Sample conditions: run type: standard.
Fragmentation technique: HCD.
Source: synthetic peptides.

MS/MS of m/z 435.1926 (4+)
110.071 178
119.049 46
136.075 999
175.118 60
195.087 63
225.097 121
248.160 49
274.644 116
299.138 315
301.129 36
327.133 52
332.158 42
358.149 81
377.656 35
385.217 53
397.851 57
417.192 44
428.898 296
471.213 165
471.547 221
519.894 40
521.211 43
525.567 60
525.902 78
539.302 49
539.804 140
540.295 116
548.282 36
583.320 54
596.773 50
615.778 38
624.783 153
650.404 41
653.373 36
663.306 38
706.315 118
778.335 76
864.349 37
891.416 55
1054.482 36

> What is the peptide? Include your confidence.
YYYGHYLDDYHTK, 0.99

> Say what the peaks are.
110.071 = imm H, 136.075 = imm Y, 195.087 = int(GH), 248.160 = y2, 274.644 = y4 2+, 299.138 = a2, 301.129 = int(HY), 327.133 = b2, 332.158 = y5 2+, 358.149 = int(YGH), 385.217 = y3, 397.851 = y9 3+, 471.213 = y11 3+, 471.547 = y11 3+ isotope, 521.211 = int(YYGH), 525.567 = y12 3+, 525.902 = y12 3+ isotope, 548.282 = y4, 615.778 = y10-H2O 2+, 624.783 = y10 2+, 663.306 = y5, 706.315 = y11 2+, 778.335 = y6, 891.416 = y7, 1054.482 = y8